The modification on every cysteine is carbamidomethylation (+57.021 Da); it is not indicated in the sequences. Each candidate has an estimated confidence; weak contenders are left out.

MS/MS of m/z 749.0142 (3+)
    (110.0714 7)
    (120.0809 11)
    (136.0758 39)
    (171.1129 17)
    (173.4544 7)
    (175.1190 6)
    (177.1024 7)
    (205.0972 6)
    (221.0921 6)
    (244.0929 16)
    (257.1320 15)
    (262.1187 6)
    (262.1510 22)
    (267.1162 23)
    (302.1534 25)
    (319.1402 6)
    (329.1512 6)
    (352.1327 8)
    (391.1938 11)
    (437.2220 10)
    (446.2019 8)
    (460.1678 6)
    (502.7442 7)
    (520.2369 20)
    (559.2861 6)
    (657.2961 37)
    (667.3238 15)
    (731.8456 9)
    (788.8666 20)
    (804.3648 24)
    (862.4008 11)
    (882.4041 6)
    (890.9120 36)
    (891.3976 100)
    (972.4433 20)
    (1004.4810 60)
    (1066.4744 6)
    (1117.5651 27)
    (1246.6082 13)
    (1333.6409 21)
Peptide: LGMYGFNESEIISFHEESR 99%
PTMs: none | Elemental formula: C99H145N25O33S | Calculated monoisotopic mass: 2244.0157 Da | Precursor error: +2.2 ppm | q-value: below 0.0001 | Protein match: USP-like domain-containing protein (SMUL_2828, A0AA86AQV5) | Protein's organism: Sulfurospirillum multivorans | Precursor neutral mass: 2244.021 Da | Order not fixed by the main ion series: none
Fragment ions: 175.1190 y1 +R; 262.1510 y2 +S; 391.1938 y3 +E; 520.2369 y4 +E; 657.2961 y5 +H; 329.1512 y5^2; 804.3648 y6 +F; 891.3976 y7 +S; 446.2019 y7^2; 1004.4810 y8 +I; 502.7442 y8^2; 1117.5651 y9 +I; 559.2861 y9^2; 1246.6082 y10 +E; 1333.6409 y11 +S; 667.3238 y11^2; 731.8456 y12^2 +E; 788.8666 y13^2 +N; 862.4008 y14^2 +F; 890.9120 y15^2 +G; 972.4433 y16^2 +Y; 1066.4744 y18^2 +GM; 171.1129 b2 +LG; 302.1534 b3 +M; 882.4041 y15-NH3^2; 177.1024 internal-GF-CO; 205.0972 internal-GF; 221.0921 internal-YG; 244.0929 internal-NE; 262.1187 internal-FN; 319.1402 internal-GFN; 352.1327 internal-GMY; 460.1678 internal-NESE; 110.0714 imm(H); 120.0809 imm(F); 136.0758 imm(Y)

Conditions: The study covers Sulfurospirillum multivorans and Sulfurospirillum cavolei NBRC 109482. Sample details: material: cells; extract: crude extract, short SDS gel cleanup. The digestion used trypsin. Run on Orbitrap Fusion, fragmented with HCD.